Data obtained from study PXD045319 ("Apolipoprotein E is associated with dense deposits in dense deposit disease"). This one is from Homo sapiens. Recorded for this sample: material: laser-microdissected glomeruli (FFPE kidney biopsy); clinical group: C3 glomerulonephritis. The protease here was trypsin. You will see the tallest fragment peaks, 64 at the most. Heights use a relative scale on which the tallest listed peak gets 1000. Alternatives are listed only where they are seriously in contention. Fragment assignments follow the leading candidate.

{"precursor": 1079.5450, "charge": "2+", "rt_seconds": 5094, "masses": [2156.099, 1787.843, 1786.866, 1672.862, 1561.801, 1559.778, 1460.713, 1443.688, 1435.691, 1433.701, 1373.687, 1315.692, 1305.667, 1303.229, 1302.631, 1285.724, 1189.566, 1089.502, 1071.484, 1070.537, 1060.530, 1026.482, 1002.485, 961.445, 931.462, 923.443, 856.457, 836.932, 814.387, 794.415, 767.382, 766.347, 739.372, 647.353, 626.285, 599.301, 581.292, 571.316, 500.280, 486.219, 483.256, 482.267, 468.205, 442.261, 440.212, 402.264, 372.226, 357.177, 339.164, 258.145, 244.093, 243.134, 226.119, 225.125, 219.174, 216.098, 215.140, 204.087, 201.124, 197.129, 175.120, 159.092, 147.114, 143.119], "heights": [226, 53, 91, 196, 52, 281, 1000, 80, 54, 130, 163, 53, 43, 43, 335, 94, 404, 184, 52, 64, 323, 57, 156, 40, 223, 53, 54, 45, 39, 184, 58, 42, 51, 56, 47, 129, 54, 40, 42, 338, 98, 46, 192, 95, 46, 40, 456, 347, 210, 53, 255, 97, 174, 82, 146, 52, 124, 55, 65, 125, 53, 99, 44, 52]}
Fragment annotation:
ion	m/z
y1	147.114
y3	372.226
y4	500.280
y5	647.353
y6	794.415
y7	931.462
y8	1060.530
y9	1189.566
y10	1302.631
y11	1373.687
y12	1460.713
y13	1559.778
y14	1672.862
y14²⁺	836.932
b2	243.134
b3	357.177
b4	486.219
b5	599.301
b8	856.457
b15	1786.866
y2-NH3	258.145
y4-NH3	483.256
y12-NH3	1443.688
b2-H2O	225.125
b3-H2O	339.164
b4-H2O	468.205
b5-H2O	581.292
b7-H2O	767.382
a2	215.140
p-H2O²⁺	1070.537
internal NE-CO	216.098
internal QP	226.119
internal NE	244.093
Peptide call: ELNELVSAIEEHFFQPQK (confidence 99%)
Chemical formula: C98H148N24O31
Calculated monoisotopic mass: 2157.0742 Da
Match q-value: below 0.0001
Protein match: Phosphopentomutase (PGM2, Q96G03)
Protein positions: 587-604
Order taken from the database: E1-L2, P16-Q17